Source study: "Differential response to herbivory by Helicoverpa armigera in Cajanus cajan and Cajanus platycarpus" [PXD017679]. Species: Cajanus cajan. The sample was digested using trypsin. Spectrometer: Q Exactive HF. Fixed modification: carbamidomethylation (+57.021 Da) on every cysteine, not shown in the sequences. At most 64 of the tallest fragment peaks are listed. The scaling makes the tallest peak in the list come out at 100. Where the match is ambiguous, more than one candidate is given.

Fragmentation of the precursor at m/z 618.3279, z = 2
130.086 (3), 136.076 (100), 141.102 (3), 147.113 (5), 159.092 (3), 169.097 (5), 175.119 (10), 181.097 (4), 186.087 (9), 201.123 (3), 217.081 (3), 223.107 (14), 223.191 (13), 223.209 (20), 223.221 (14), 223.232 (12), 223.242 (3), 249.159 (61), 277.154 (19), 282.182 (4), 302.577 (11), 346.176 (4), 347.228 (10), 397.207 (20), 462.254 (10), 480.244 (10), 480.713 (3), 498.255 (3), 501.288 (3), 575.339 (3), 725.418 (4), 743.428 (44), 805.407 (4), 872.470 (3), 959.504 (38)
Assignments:
ion	m/z
y1	147.113
y3	347.228
y4	462.254
y5	575.339
y7	743.428
y8	872.470
y9	959.504
b2	277.154
y1-NH3	130.086
y7-H2O	725.418
b3-H2O	346.176
a2	249.159
internal-PA-CO	141.102
internal-PA	169.097
internal-LS	201.123
internal-SE	217.081
internal-PAL	282.182
internal-PALD	397.207
internal-PALDT	498.255
immonium Y	136.076
Top candidate: YLSEPALDTVK, very high
Precursor error: -2.6 ppm
Protein match: Guanosine nucleotide diphosphate dissociation inhibitor (KK1_021077, A0A151UC16)
Location: 196-206
Species: Cajanus cajan
Stretches of unproven order: Y1-L2, P5-A6, T9-V10